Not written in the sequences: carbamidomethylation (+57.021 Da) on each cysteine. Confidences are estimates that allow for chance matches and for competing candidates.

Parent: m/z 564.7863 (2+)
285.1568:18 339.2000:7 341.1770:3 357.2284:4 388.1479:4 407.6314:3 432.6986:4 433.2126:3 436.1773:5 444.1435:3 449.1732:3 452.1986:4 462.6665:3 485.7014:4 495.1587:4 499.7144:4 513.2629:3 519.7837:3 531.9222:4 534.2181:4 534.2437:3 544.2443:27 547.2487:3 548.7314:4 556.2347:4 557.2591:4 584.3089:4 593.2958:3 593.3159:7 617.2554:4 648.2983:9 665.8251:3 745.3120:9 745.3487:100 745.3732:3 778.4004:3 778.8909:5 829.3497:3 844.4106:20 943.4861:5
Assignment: ANVVPGEGGSGGK
Estimated confidence: 0.90
Mods: none
Chemical formula: C46H77N15O18
Calculated mass: 1127.5571 Da
Precursor error: +0.8 ppm
Matched intensity: 48%
Bond coverage: 4 of 12
Source protein: Probable peptidoglycan D,D-transpeptidase FtsI (ftsI, B8H0A0)
Position in protein: 464-476
Observed mass: 1127.558 Da
Residues the ladder does not order: A1-N2, G6-K13
Annotation:
648.2983 y8
745.3487 y9
844.4106 y10
943.4861 y11
285.1568 b3

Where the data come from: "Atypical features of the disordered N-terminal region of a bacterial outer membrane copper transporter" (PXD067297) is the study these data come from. Source species: Caulobacter vibrioides NA1000. Sample details: strain: NA1000; medium: PYE. Proteins were subjected to digestion with trypsin. Source instrument: timsTOF Pro.